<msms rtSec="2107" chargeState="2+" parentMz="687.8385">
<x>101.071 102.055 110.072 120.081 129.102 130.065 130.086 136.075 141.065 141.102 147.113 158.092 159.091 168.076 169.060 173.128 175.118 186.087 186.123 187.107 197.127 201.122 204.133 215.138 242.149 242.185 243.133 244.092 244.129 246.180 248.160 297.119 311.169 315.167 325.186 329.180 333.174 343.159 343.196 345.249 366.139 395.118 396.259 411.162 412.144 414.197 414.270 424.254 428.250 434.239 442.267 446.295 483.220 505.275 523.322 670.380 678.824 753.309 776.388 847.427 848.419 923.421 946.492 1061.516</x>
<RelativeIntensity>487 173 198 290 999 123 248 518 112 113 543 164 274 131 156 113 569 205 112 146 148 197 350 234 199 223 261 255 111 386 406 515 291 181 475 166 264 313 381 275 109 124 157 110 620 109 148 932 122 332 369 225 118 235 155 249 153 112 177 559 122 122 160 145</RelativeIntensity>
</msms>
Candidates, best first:
* QGQDVAD(+57.02)VAWTK (prob. 0.75)
Fragment assignments:
mz,ion
129.102,y1-H2O
412.144,b4-NH3
847.427,y7
147.113,y1
297.119,b3-NH3
101.071,a1
248.160,y2
434.239,y3
343.159,int(QDV)
159.091,imm(W)
130.086,y1-NH3
505.275,y4
186.087,b2
776.388,y6
158.092,a2
946.492,y8
169.060,b2-NH3
678.824,precursor-H2O 2+
1061.516,y9
168.076,b2-H2O
923.421,b9-H2O
753.309,b7-H2O
411.162,b4-H2O
414.197,int(QDVA)

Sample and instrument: The sample was sourced from Phaeodactylum tricornutum. The protease here was trypsin. Note that the instrument was Q Exactive Plus.